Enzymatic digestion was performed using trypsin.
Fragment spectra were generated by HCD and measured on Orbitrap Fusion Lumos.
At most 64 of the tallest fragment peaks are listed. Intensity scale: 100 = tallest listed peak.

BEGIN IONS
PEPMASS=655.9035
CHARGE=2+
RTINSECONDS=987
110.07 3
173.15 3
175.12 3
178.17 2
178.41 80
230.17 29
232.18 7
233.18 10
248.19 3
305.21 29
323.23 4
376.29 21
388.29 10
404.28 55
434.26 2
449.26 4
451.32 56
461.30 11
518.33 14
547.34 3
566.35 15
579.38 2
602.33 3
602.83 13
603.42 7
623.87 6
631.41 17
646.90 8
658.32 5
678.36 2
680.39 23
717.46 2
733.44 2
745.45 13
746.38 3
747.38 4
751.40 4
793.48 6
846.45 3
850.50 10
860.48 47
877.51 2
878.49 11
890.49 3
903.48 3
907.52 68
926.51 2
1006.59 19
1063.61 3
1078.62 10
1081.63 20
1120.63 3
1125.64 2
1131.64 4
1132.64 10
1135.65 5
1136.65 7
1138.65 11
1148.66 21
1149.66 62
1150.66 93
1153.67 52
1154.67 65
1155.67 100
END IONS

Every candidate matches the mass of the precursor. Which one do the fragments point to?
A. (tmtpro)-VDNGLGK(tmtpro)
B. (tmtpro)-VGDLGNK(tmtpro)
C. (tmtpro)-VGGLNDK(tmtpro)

The answer is C, (tmtpro)-VGGLNDK(tmtpro). For the b and y ions, the match counts are 4 for A, 6 for B and 12 for C.

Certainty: high, 90%
Labelled peaks: intact tag at 305.21 | a1 at 376.29 | b1 at 404.28 | y1 at 451.32 | b2 at 461.30 | b3 at 518.33 | y2 at 566.35 | a4 at 603.42 | b4 at 631.41 | precursor-H2O(2+) at 646.90 | y3 at 680.39 | a5 at 717.46 | b5 at 745.45 | y4 at 793.48 | y5 at 850.50 | b6 at 860.48 | y6-NH3 at 890.49 | y6 at 907.52